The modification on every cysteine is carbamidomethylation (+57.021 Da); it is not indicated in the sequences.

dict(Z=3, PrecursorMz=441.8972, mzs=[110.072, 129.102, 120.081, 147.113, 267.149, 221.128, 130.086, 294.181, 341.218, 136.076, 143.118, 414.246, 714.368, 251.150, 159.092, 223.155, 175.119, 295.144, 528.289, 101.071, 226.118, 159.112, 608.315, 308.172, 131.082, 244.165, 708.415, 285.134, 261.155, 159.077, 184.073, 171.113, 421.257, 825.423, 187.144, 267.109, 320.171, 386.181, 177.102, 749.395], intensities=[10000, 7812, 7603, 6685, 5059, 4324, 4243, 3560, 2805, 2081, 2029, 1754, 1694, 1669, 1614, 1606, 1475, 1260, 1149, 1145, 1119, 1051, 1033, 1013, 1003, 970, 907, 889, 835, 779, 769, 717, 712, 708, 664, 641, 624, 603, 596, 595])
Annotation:
m/z 101.07: immonium Q
m/z 110.07: immonium H
m/z 120.08: immonium F
m/z 129.10: y1-H2O
m/z 130.09: y1-NH3
m/z 131.08: y2^2
m/z 143.12: int LG-CO
m/z 147.11: y1
m/z 171.11: int LG
m/z 221.13: a2
m/z 223.16: int HL-CO
m/z 251.15: int HL
m/z 261.16: y2
m/z 267.11: int HE
m/z 285.13: int FH
m/z 308.17: int HLG
m/z 386.18: b3
m/z 421.26: int HLGL
m/z 825.42: y7
Top candidate: TFHLGLHEQNK - 90%
Chemical formula: C59H90N18O17 | Monoisotopic mass: 1322.6731 Da | Error: -2.5 ppm | Explained intensity: 63% | Backbone bonds with an ion: 4 of 10 | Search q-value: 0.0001 | Protein match: homocitrate synthase (lys-5, V5IKX8) | Position in protein: 406-416 | Species: Neurospora crassa | Precursor neutral mass: 1322.670 Da | Order not shown by the fragments: T1-H3, G5-Q9

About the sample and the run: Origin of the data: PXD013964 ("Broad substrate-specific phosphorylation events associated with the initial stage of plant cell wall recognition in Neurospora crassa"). The analysed material came from Neurospora crassa. Conditions of this sample: strain: FGSC 2489; genotype: wild type; medium: Vogel's salts, pre-grown on 2% sucrose; treatment: glucomannodextrins; dose: 2 mM; time: 2 minute. Proteins were digested with trypsin. Acquisition instrument: Q Exactive.